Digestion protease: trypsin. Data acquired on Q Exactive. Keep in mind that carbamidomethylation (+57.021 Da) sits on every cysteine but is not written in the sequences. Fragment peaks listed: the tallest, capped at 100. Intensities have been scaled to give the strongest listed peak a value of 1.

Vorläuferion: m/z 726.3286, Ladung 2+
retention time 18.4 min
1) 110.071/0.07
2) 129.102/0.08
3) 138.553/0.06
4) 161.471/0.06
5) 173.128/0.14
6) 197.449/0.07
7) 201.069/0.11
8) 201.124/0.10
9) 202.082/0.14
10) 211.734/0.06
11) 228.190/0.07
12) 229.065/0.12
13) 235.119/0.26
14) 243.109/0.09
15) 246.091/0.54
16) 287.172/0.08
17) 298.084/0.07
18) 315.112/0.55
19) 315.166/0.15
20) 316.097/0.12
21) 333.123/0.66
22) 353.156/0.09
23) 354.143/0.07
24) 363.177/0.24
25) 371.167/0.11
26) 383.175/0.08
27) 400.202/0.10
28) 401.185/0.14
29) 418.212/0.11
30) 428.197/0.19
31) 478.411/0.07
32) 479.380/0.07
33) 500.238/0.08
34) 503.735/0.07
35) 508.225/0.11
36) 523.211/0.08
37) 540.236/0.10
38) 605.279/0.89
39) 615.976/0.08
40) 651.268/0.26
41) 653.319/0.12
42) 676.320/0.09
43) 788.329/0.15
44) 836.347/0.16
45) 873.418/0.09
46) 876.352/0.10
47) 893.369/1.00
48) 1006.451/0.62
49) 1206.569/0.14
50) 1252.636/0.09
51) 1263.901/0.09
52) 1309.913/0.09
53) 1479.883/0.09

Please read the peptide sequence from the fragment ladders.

The precursor's neutral mass is 1450.643 Da, given m/z 726.3286 and charge 2+.

y series, read from the C-terminus, starting from water plus a proton (19.018):
y2 243.109: +224.091 = a gap, perhaps H + S
y3 371.167: +128.058 = Q
y4 508.225: +137.058 = H
y5 605.279: +97.054 = P
y6 676.320: +71.041 = A
y7 836.347: +160.027 = C(+57.02)
y8 893.369: +57.022 = G
y9 1006.451: +113.082 = L/I
y11 1206.569: +200.118 = a gap, perhaps L/I + S, or T + V
MH+ minus the last y ion: 245.08 = a gap, perhaps M + N

b-ion series, N-terminus onward, starting at 1.007 (a proton):
b2 246.091: +245.084 = a gap, perhaps M + N
b3 333.123: +87.032 = S

From b 333.123, y 1006.451 and the neutral mass: 113.08 = L/I

What the steps support is <gap 245.084>SLLGCAPHQ<gap 224.091>; they leave the rest open. Any L could be I.

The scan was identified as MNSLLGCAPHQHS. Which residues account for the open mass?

Gap 245.084 -> MN (245.083)
Gap 224.091 -> HS (224.091)
Calculated mass 1450.645 Da; observed 1450.643 Da.

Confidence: 99%
What each peak is: y2 +HS = 243.11 | y3 +Q = 371.17 | y4 +H = 508.23 | y5 +P = 605.28 | y6 +A = 676.32 | y7 +C = 836.35 | y8 +G = 893.37 | y9 +L = 1006.45 | y9++ = 503.74 | y11 +SL = 1206.57 | b2 +MN = 246.09 | b3 +S = 333.12 | y3-H2O = 353.16 | y3-NH3 = 354.14 | b2-NH3 = 229.07 | b3-H2O = 315.11 | b3-NH3 = 316.10 | b4-H2O = 428.20 | int. SL-CO = 173.13 | int. SL = 201.12 | int. NS = 202.08 | int. PH = 235.12 | int. NSL = 315.17 | int. PHQ = 363.18 | int. PHQH = 500.24 | imm(H) = 110.07